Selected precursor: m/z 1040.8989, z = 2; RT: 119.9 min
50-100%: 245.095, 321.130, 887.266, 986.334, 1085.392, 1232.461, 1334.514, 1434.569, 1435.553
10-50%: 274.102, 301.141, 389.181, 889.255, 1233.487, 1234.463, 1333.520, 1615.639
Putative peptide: SSDEPMTTFVVC(+45.99)NEC(+45.99)GNR
Confidence: 40%
Also possible: SADEPM(+15.99)TTFVVC(+45.99)NEC(+45.99)GNR, probability 35%; SADEP(+15.99)MTTFVVC(+45.99)NEC(+45.99)GNR, probability 10%
Assignments (first sequence):
887.266 → y7
986.334 → y8
1232.461 → y10
1333.520 → y11
1434.569 → y12

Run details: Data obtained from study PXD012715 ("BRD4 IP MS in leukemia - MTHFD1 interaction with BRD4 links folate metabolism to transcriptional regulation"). The sample derives from Homo sapiens. Recorded for this sample: material: nuclear extract of leukemia cells; extract: BRD4 immunopurification, on-bead digest. The proteins had been digested by trypsin. The peptide ions were fragmented by HCD; the mass spectrometer was Q Exactive.